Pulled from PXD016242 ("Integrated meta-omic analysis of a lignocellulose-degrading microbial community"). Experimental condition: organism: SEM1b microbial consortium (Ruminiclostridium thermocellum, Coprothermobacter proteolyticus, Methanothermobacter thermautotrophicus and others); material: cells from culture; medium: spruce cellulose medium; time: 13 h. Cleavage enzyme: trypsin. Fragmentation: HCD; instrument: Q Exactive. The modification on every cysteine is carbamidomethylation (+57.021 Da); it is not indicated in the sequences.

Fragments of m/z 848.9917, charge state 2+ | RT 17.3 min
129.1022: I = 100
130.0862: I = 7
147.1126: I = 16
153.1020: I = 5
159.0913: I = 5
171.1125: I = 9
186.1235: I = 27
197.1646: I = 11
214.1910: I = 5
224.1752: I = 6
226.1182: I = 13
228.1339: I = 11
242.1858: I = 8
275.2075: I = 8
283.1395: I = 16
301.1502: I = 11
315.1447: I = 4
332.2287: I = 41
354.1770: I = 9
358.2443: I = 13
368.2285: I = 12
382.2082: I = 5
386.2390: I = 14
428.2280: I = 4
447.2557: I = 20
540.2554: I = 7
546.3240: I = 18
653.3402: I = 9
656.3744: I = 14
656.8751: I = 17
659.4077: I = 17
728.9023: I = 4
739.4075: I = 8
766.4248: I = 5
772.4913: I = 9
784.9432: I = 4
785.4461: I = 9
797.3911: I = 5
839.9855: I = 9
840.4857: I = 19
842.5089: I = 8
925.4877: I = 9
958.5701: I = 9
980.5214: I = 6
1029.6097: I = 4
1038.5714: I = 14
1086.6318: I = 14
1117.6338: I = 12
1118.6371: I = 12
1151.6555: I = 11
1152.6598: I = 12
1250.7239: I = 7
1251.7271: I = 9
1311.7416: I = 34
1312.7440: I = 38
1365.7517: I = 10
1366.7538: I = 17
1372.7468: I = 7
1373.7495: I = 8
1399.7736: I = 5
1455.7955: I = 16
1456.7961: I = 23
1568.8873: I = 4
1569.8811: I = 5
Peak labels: [(147.1126, "y1"), (275.2075, "y2"), (332.2287, "y3"), (447.2557, "y4"), (546.3240, "y5"), (659.4077, "y6"), (772.4913, "y7"), (958.5701, "y8"), (1029.6097, "y9"), (1086.6318, "y10"), (1311.7416, "y12"), (656.3744, "y12++"), (1455.7955, "y14"), (1568.8873, "y15"), (784.9432, "y15++"), (242.1858, "b2"), (386.2390, "b4"), (739.4075, "b8"), (925.4877, "b9"), (1038.5714, "b10"), (1151.6555, "b11"), (1250.7239, "b12"), (1365.7517, "b13"), (129.1022, "y1-H2O"), (130.0862, "y1-NH3"), (224.1752, "b2-H2O"), (368.2285, "b4-H2O"), (214.1910, "a2"), (358.2443, "a4"), (839.9855, "prec-H2O++"), (171.1125, "IG internal"), (186.1235, "GK internal"), (226.1182, "PQ internal"), (283.1395, "PQG internal"), (301.1502, "DGK internal"), (315.1447, "GAW internal"), (354.1770, "PQGA internal"), (428.2280, "GAWI internal"), (540.2554, "PQGAW internal"), (653.3402, "PQGAWI internal"), (159.0913, "W immonium"), (656.8751, "y12++ iso1"), (1152.6598, "b11 iso1"), (1251.7271, "b12 iso1"), (1312.7440, "y12 iso1"), (1366.7538, "b13 iso1"), (1456.7961, "y14 iso1"), (1569.8811, "y15 iso1")]
Proposed sequence: KIGSPQGAWIIVDGKK
Confidence: 99%
Modifications: none
Elemental formula: C78H129N21O21
Precursor error: +1.0 ppm
Intensity explained: 84%
Protein: 8-amino-7-oxononanoate synthase (COPRO5265_1289, B5Y9Z4)
Taxon: Coprothermobacter proteolyticus
Residues whose order the peaks leave open: G3-S4, P5-Q6